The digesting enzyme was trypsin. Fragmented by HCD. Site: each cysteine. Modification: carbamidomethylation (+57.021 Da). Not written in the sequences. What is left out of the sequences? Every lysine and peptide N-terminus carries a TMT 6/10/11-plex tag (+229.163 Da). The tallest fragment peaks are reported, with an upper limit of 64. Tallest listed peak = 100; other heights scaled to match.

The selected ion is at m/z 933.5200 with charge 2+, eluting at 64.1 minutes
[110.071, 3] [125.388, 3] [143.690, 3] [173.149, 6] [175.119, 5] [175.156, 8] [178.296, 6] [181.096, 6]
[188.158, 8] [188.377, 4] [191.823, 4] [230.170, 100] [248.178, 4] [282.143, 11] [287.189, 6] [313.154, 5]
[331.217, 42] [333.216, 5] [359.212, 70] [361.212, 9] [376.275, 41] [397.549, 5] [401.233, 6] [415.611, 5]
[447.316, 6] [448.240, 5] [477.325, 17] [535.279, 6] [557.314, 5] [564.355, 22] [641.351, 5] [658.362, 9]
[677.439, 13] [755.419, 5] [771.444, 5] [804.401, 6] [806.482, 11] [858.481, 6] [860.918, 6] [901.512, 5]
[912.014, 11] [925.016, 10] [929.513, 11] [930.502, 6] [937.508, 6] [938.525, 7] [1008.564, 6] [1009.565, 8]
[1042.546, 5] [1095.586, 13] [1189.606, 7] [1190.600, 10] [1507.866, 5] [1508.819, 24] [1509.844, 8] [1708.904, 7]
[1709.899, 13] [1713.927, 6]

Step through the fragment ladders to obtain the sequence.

The neutral mass calculated from the precursor m/z 933.5200 and charge 2+ is 1865.025 Da.

y series, read from the C-terminus, beginning at water plus a proton (19.018):
y1 376.275: +357.257 = K(+229.16)
y2 477.325: +101.050 = T
y3 564.355: +87.030 = S
y4 677.439: +113.084 = L/I
y5 806.482: +129.043 = E
y6 937.508: +131.026 = M
y7 1008.564: +71.056 = A
y8 1095.586: +87.022 = S
Difference between MH+ and the last y ion: 770.45 = an unresolved gap

The b-ion series, read from the N-terminus, with a start of 1.007 (one proton):
b1 359.212: +358.205 = E with the terminal +229.16
b3 557.314: +198.102 = possibly P + T (order not shown)
b4 658.362: +101.048 = T
b5 771.444: +113.082 = L/I
b6 858.481: +87.037 = S
b7 929.513: +71.032 = A
b9 1189.606: +260.093 = possibly E + M (order not shown)

Partial sequence: E[198.102]TLSAMELSTK. Leu and Ile weigh the same, so both are written L.

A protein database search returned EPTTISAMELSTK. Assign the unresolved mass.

The gap of 198.102 is PT, calculated 198.100.
Total: 1865.022 Da calculated, 1865.025 Da from the precursor.

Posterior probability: 0.99
Peak annotations: 376.28 y1 +K, 477.33 y2 +T, 564.36 y3 +S, 677.44 y4 +L, 806.48 y5 +E, 937.51 y6 +M, 1008.56 y7 +A, 1095.59 y8 +S, 359.21 b1 +E, 557.31 b3 +PT, 658.36 b4 +T, 771.44 b5 +I, 858.48 b6 +S, 929.51 b7 +A, 1189.61 b9 +ME, 1042.55 b8-H2O, 331.22 a1, 901.51 a7, 925.02 precursor-NH3^2+, 230.17 intact tag, 1190.60 b9 iso1